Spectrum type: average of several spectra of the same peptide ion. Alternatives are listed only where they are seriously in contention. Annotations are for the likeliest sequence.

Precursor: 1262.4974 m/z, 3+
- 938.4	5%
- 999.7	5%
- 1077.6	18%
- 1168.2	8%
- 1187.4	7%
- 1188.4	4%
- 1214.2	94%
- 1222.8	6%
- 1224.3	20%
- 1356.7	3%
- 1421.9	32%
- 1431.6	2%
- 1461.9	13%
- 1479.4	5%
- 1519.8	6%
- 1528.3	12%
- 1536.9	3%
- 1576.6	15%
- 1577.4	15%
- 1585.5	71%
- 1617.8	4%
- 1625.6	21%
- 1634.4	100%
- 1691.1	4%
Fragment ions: y16++ = 938.4, y20++ = 1168.2, y21++ +L = 1224.3, y24++ +NNS[+79.9663] = 1421.9, y29++ = 1691.1, y26-H3PO4++ = 1479.4, y27-H3PO4++ = 1536.9, y27-H2O++ = 1576.6, y25-H2O++ or y25-NH3++ = 1461.9, y26++ or b27-H3PO4++ = 1528.3, y28++ or b28++ = 1634.4
Best candidate: FEEIPDDPNNS[+79.9663]LDNTENSEHMNTNNNSDQNEK (0.50); or FEEIPDDPNNSLDNTENSEHMNTNNNS[+79.9663]DQNEK (0.10); or FEEIPDDPNNSLDNT[+79.9663]ENSEHMNTNNNSDQNEK (0.10); or FEEIPDDPNNSLDNTENS[+79.9663]EHMNTNNNSDQNEK (0.05)
Too few site-determining ions to place the modification firmly.

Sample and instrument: Species: Plasmodium falciparum. Fragmentation method: CID. Fragment tolerance: 0.5 m/z.